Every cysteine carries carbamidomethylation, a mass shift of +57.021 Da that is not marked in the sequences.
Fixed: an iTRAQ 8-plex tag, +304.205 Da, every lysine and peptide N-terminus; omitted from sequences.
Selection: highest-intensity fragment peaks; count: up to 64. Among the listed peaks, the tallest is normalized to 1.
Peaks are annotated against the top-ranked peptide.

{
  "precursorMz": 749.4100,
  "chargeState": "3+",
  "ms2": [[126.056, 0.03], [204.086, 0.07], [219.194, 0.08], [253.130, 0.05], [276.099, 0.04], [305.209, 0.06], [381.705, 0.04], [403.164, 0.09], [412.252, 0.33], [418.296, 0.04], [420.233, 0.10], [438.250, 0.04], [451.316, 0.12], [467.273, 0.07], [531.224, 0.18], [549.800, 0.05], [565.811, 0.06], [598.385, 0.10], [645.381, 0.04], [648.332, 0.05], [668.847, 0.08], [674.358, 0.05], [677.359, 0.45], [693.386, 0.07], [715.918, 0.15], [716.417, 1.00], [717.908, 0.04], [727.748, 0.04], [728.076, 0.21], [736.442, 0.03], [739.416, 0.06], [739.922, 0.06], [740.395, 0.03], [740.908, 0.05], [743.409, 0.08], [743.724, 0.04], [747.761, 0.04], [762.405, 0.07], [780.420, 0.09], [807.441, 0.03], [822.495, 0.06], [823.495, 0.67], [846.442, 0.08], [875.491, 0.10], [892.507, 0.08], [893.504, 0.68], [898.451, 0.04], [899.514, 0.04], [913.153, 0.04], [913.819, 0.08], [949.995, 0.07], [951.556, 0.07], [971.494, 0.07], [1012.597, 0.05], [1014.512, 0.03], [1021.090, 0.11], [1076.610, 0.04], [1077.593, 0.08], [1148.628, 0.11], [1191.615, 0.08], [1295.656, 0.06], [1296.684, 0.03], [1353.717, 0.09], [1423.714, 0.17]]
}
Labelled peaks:
m/z 451.316: y1 +K
m/z 598.385: y2 +F
m/z 823.495: y4 +PQ
m/z 412.252: y4²⁺
m/z 951.556: y5 +Q
m/z 549.800: y6²⁺ +M[Oxidation]
m/z 1353.717: y9 +PSA
m/z 677.359: y9²⁺
m/z 693.386: b4
m/z 780.420: b5 +S
m/z 893.504: b6 +I
m/z 1077.593: b8 +PS
m/z 1148.628: b9 +A
m/z 1295.656: b10 +M[Oxidation]
m/z 1423.714: b11 +Q
m/z 668.847: y9-NH3²⁺
m/z 762.405: b5-H2O
m/z 875.491: b6-H2O
m/z 728.076: precursor-CH4SO³⁺
m/z 743.409: precursor-H2O³⁺
m/z 743.724: precursor-NH3³⁺
m/z 276.099: int. M[Oxidation]Q
m/z 403.164: int. PSAM[Oxidation]
m/z 531.224: int. PSAM[Oxidation]Q
m/z 305.209: intact tag
ID: GM[Oxidation]LASIPSAM[Oxidation]QPQFK
How sure: 99%
Other contenders: -
Modifications: oxidation on M2 and oxidation on M10 | Calculated monoisotopic mass: 2245.2060 Da | Mass error: +1.0 ppm | Share of listed intensity explained: 57% | Bond coverage: 9 of 14 | Source protein: Amino acid transporter transmembrane domain-containing protein (PTTT1_LOCUS10630, A0A8J9X4B4) | Residues: 262-276 | Measured neutral mass: 2245.208 Da | Order taken from the database: G1-A4, P7-S8, P12-Q13

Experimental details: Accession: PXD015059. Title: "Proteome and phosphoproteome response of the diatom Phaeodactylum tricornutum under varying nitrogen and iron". Sample origin: Phaeodactylum tricornutum. Sample conditions: material: cells. The protein sample was treated with trypsin for digestion. Tandem mass spectra were obtained on LTQ Orbitrap Velos.